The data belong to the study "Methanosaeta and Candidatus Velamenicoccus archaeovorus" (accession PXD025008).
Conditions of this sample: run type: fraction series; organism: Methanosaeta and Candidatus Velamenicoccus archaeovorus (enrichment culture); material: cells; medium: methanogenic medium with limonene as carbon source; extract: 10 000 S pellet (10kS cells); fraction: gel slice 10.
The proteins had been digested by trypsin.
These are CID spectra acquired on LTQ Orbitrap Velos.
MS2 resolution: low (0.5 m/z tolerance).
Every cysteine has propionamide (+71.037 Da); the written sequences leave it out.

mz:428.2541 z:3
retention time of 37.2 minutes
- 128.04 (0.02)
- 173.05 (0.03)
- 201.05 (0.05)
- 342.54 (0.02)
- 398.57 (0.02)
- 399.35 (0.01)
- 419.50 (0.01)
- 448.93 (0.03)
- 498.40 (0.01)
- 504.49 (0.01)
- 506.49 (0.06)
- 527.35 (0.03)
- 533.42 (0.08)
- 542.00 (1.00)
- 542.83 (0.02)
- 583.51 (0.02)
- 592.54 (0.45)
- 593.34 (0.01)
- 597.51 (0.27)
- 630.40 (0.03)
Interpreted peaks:
mz,ion
173.05,a(2)+
201.05,b(2)+
448.93,y(9)++
506.49,y(10)++
542.00,y(11)++
583.51,y(12)-H2O++
592.54,y(12)++
Assignment: VTADVLGGIRGPK
Conf.: 99%
Other contenders: none
Modifications: none; Theoretical neutral mass: 1281.7405 Da; Error: -0.0 ppm; Matched intensity: 76%; Cleavages seen: 4 of 12; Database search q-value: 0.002; Measured neutral mass: 1281.740 Da; Order not shown by the fragments: V5-K13